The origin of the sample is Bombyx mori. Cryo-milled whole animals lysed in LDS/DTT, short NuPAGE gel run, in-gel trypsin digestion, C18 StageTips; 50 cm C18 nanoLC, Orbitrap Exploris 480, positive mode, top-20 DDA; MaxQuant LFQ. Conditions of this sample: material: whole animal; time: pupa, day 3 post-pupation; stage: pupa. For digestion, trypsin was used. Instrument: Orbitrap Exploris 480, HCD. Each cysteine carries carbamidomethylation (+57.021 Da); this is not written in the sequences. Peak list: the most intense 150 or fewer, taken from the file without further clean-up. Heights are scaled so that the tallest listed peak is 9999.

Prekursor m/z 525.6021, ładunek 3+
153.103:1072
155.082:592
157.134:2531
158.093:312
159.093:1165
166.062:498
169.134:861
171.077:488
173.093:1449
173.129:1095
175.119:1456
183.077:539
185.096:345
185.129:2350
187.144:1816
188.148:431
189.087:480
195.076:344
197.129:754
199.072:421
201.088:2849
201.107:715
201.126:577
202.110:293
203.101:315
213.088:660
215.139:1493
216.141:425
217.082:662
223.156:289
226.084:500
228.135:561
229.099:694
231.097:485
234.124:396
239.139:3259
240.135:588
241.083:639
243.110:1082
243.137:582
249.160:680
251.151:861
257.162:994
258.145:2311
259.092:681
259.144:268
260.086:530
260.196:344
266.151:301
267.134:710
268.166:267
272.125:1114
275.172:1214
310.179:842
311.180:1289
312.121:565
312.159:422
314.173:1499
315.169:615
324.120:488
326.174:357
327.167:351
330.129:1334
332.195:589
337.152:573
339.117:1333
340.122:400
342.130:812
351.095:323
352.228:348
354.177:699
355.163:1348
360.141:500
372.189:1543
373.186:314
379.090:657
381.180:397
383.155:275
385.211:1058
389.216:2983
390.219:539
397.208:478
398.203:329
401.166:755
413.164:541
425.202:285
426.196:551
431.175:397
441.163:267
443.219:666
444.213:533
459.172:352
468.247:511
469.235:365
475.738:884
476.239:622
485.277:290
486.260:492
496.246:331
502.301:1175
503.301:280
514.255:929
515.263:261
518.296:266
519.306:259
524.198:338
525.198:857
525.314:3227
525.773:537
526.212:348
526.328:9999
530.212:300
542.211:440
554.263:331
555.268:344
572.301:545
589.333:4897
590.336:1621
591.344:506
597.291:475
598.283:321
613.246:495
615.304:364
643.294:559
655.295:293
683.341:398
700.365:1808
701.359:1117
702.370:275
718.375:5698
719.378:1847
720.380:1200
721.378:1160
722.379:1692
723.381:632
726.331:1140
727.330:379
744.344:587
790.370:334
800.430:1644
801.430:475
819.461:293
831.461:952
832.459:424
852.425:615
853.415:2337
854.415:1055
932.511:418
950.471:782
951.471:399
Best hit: LAEAEETIESLNQK
How sure: 0.99
Modifications: none
Monoisotopic mass: 1573.7835 Da
Measured neutral mass: 1573.784 Da
Annotation:
y6 718.375
y5 589.333
y3 389.216
a2 157.134
b2 185.129
y2-NH3 258.145
y6 isotope 719.378
y6-H2O 700.365
y5 isotope 590.336
y3-NH3 372.189
b3 314.173
internal EAE 330.129
y2 275.172
y6 2nd isotope 720.380
y4 502.301
b7-H2O 726.331
internal AEA 272.125
b4 385.211
y2-H2O 257.162
y7 831.461
b5 514.255
internal EET-H2O 342.130
internal AEAE 401.166
internal SLN 315.169
b7 744.344
internal EAE-H2O 312.121
b6 643.294
y5-NH3 572.301
y3 isotope 390.219
internal ESLN 444.213
y5 2nd isotope 591.344
internal EET 360.141
a5 486.260
y7 isotope 832.459
y8 932.511
b7-H2O isotope 727.330
a6 615.304
internal EAEE 459.172
b5-H2O 496.246
y4-NH3 485.277
y4 isotope 503.301
b5 isotope 515.263